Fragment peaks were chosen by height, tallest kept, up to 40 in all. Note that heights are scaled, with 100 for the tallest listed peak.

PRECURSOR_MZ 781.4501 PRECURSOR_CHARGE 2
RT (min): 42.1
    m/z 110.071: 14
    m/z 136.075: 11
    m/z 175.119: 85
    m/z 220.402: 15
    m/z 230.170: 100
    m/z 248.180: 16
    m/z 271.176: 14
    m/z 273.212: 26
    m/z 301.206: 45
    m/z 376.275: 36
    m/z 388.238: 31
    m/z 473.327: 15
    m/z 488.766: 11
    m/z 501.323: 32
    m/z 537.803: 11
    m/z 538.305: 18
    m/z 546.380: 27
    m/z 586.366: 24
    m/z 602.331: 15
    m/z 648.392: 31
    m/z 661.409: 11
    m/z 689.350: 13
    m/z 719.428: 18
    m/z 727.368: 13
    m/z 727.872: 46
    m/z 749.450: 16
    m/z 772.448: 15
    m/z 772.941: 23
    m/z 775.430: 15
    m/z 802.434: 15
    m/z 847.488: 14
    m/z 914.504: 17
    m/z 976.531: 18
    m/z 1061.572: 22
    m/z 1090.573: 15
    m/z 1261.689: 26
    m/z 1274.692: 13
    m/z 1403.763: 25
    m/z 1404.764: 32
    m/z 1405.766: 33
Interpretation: (tmt)-ASLFAQENLAIR
Certainty: secure
Alternative assignments: none
Protein match: tRNA uridine 5-carboxymethylaminomethyl modification enzyme MnmG (mnmG, A0ABX6NBS9) | Neutral mass: 1560.886 Da | Residues the ladder does not order: L9-A10
Fragment ions: 175.12 -> y1, 586.37 -> y5, 914.50 -> y8, 1061.57 -> y9, 1261.69 -> y11, 301.21 -> b1, 388.24 -> b2, 501.32 -> b3, 648.39 -> b4, 719.43 -> b5, 847.49 -> b6, 976.53 -> b7, 1090.57 -> b8, 1274.69 -> b10, 271.18 -> y2-NH3, 273.21 -> a1, 473.33 -> a3, 772.45 -> parent-H2O^2+, 772.94 -> parent-NH3^2+, 230.17 -> whole tag

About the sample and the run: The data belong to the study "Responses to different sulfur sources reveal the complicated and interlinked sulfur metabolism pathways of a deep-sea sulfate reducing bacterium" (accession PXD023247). The biological material was derived from Oceanidesulfovibrio marinus. Experimental condition: run type: fraction series; strain: CS1; material: cells. The sample was digested using trypsin. Spectra were acquired by HCD fragmentation; the instrument was Q Exactive Plus.